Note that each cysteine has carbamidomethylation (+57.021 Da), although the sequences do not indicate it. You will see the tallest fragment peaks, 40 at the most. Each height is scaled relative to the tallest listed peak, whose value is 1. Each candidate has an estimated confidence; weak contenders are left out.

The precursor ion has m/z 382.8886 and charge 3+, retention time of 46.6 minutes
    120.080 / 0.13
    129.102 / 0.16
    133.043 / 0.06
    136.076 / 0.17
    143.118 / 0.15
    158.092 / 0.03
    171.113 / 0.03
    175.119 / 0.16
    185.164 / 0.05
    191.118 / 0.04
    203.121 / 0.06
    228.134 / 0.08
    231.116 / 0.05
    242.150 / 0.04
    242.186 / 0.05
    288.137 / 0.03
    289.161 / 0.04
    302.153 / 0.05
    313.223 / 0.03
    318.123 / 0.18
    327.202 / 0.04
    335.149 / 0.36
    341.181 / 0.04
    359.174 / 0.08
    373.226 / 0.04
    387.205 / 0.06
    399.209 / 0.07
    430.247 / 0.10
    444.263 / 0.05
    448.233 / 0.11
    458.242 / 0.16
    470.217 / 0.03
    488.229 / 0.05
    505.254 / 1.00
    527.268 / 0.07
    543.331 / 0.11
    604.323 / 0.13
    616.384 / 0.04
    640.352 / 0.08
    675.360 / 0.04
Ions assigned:
* 175.12 = y1 +R
* 335.15 = y2 +C
* 448.23 = y3 +I
* 505.25 = y4 +G
* 604.32 = y5 +V
* 675.36 = y6 +A
* 242.19 = b2 +IK
* 373.23 = b3 +M
* 543.33 = b5 +VA
* 158.09 = y1-NH3
* 318.12 = y2-NH3
* 488.23 = y4-NH3
* 143.12 = internal VA-CO
* 171.11 = internal VA
* 203.12 = internal MV-CO
* 228.13 = internal AVG
* 231.12 = internal MV
* 302.15 = internal MVA
* 327.20 = internal VAVG
* 430.25 = internal KMVA
* 133.04 = C(cam) immonium
Best candidate: IKMVAVGICR [almost certain]
Mods: only the fixed ones
Error: +2.3 ppm
Bond coverage: 8 of 9
Order not shown by the fragments: I1-K2

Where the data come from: The sample comes from Homo sapiens. The sample: clinical group: histologically normal; time: adult; material: gallbladder; extract: basic reversed-phase peptide fractionation; method: basic reversed-phase fractionation, LTQ Orbitrap Elite; fraction: 17. MS/MS fragmentation: HCD.